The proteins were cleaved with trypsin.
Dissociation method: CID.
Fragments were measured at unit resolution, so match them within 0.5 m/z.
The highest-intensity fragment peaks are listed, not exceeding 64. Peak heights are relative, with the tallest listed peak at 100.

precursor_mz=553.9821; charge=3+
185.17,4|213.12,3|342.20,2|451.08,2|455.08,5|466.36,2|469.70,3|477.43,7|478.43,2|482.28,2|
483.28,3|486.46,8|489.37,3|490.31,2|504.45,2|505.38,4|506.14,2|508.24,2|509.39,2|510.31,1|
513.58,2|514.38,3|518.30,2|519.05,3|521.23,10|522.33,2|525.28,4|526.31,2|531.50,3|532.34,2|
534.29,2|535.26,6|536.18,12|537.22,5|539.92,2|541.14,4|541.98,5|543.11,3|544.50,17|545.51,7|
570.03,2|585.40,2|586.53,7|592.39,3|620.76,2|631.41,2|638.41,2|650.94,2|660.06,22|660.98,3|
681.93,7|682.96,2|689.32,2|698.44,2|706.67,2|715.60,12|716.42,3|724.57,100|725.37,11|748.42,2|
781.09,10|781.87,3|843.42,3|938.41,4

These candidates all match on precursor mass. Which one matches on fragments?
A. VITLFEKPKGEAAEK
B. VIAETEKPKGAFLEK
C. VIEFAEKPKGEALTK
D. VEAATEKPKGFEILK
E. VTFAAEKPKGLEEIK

Candidate C.

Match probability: 98%
Identified fragments: 843.42 y_8, 486.46 y_9(2+), 586.53 y_11(2+), 660.06 y_12(2+), 724.57 y_13(2+), 781.09 y_14(2+), 521.23 y_14(3+), 213.12 b_2, 489.37 b_4, 689.32 b_6, 544.50 y_5-NH3, 715.60 y_13-H2O(2+), 185.17 a_2, 545.51 y_5-NH3 13C